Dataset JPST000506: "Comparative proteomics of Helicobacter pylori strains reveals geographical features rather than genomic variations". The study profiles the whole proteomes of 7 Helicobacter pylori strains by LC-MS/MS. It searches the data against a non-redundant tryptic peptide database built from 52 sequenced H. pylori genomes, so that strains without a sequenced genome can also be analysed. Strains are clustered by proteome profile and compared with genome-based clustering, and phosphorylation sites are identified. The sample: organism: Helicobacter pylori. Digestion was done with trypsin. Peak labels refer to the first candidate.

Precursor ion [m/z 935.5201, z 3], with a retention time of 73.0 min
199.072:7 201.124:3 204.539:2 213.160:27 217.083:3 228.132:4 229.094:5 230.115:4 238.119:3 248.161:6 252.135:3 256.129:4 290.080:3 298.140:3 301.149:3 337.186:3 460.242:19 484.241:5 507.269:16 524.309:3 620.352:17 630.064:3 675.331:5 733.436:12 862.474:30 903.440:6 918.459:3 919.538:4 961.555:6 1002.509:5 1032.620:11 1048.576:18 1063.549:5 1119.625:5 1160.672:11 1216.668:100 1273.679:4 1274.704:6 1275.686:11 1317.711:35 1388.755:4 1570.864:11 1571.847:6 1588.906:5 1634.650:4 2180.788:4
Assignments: 201.124 = internal VT; 213.160 = b2; 228.132 = internal NL; 229.094 = internal NN; 238.119 = internal PAS-H2O; 256.129 = internal PAS; 484.241 = internal PASVE; 507.269 = y4; 524.309 = b5-NH3; 620.352 = y5; 733.436 = y6; 862.474 = y7; 919.538 = b9; 961.555 = y8; 1032.620 = b10; 1048.576 = y9; 1119.625 = y10; 1160.672 = b12; 1216.668 = y11; 1274.704 = b13; 1317.711 = y12; 1388.755 = b14; 1570.864 = b16-H2O; 1571.847 = b16-NH3; 1588.906 = b16
Leading candidate: LVITNLHAGLGANNVTPASVEIIFNAR
Match probability: 0.99
PTMs: none | Molecular formula: C125H206N36O37 | Mass error: +1.4 ppm | Share of listed intensity explained: 77% | Cleavages seen: 15 of 26 | Observed mass: 2803.538 Da | Residues whose order the peaks leave open: L1-V2, I3-G9, G11-A12, F24-R27